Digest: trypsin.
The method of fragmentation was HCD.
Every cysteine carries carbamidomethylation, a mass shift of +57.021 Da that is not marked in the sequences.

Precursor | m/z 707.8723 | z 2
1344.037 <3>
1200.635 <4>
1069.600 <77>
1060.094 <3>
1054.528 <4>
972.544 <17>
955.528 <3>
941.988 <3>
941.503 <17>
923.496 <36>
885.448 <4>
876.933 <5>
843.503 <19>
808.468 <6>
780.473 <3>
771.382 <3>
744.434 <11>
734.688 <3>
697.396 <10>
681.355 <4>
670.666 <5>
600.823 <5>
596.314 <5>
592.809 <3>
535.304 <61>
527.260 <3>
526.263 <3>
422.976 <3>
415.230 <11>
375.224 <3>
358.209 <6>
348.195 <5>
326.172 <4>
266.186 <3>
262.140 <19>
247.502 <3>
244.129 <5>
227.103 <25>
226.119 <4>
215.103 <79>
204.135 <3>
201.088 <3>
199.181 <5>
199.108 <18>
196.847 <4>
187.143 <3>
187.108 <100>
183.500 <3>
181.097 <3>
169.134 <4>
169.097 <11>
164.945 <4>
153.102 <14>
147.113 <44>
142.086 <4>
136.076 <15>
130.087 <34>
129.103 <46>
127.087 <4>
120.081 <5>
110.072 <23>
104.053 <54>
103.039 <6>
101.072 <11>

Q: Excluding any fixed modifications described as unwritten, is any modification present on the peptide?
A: No, none.

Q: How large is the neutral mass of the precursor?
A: 1413.730 Da, which is the difference m/z − 1.00728 multiplied by 2.

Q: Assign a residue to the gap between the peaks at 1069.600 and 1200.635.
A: The gap comes to 131.035. The residue that fits is methionine (M), residue mass 131.040.

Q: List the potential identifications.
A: DVMPEVNRVLDK, probability 99%

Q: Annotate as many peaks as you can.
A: imm(M) (104.053), y1-H2O (129.103), y1-NH3 (130.087), y1 (147.113), a2 (187.108), int. PE-CO (199.108), b2 (215.103), int. PE (227.103), y2-H2O (244.129), y2 (262.140), int. PEV (326.172), y3 (375.224), y9^2 (535.304), int. PEVNR (596.314), y10^2 (600.823), y6 (744.434), y7 (843.503), y8-NH3 (955.528), y8 (972.544), y9 (1069.600), y10 (1200.635)

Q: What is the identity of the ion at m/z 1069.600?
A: The ion observed at m/z 1069.600 is y9. It represents the last 9 residues (PEVNRVLDK), charge 1+.